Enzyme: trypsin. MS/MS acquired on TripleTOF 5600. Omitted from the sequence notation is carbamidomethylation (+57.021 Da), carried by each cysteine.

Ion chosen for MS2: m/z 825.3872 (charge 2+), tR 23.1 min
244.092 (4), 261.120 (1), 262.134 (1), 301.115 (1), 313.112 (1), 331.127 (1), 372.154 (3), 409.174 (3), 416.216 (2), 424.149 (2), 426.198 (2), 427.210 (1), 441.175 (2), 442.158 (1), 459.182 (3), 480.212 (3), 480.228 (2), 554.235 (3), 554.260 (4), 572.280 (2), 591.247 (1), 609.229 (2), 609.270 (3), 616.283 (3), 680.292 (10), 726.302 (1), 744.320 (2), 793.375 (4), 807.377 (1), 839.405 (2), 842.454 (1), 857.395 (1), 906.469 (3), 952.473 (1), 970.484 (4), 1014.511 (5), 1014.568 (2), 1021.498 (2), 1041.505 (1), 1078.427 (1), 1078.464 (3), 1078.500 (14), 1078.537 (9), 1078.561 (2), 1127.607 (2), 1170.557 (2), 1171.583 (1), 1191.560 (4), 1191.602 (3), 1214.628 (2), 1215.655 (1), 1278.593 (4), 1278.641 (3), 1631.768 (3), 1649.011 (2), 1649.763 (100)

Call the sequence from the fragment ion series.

The precursor at m/z 825.3872 with charge 2+ has a neutral mass of 1648.760 Da.

For the y series, read from the C-terminus and start from water plus a proton (19.018):
y 409.174: +390.156 = a stretch that the mass alone does not identify
y 480.212: +71.038 = A
y 680.292: +200.080 = maybe A + E; order not shown
y 793.375: +113.083 = L/I
y 906.469: +113.094 = L/I
y 1021.498: +115.029 = D
y 1078.500: +57.002 = G
y 1191.602: +113.102 = L/I
y 1278.641: +87.039 = S
Gap between the last y ion and the whole peptide (MH+): 371.13 = a stretch that the mass alone does not identify

b series, read from the N-terminus, beginning at a proton (1.007):
b 244.092: +243.085 = maybe D + Q, or E + N, or G + W; order not shown
b 372.154: +128.062 = Q
b 459.182: +87.028 = S
b 744.320: +285.138 = maybe E + R, or V + W; order not shown
b 857.395: +113.075 = L/I
b 970.484: +113.089 = L/I
b 1041.505: +71.021 = A
b 1170.557: +129.052 = E

From these steps alone: {243.085}QSLGDLLAEA{390.156}. Mass does not tell L from I, so L stands for either.

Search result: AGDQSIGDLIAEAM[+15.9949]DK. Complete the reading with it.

243.085 Da is AGD, whose residues add up to 243.086.
390.156 Da is M[+15.9949]DK, whose residues add up to 390.157.
The whole peptide comes to 1648.761 Da, against 1648.760 measured.

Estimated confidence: 0.99
Explained peaks:
| m/z | ion |
|---|---|
| 409.17 | y3 |
| 480.21 | y4 |
| 680.29 | y6 |
| 793.38 | y7 |
| 906.47 | y8 |
| 1021.50 | y9 |
| 1078.50 | y10 |
| 1191.60 | y11 |
| 1278.64 | y12 |
| 244.09 | b3 |
| 372.15 | b4 |
| 459.18 | b5 |
| 744.32 | b8 |
| 857.40 | b9 |
| 970.48 | b10 |
| 1041.51 | b11 |
| 1170.56 | b12 |
| 416.22 | y4-CH4SO |
| 591.25 | y5-H2O |
| 1014.51 | y10-CH4SO |
| 1214.63 | y12-CH4SO |
| 441.18 | b5-H2O |
| 442.16 | b5-NH3 |
| 554.26 | b6-H2O |
| 726.30 | b8-H2O |
| 839.41 | b9-H2O |
| 952.47 | b10-H2O |
| 1649.76 | precursor |
| 301.12 | internal GDQ |
| 313.11 | internal DQS-H2O |
| 331.13 | internal DQS |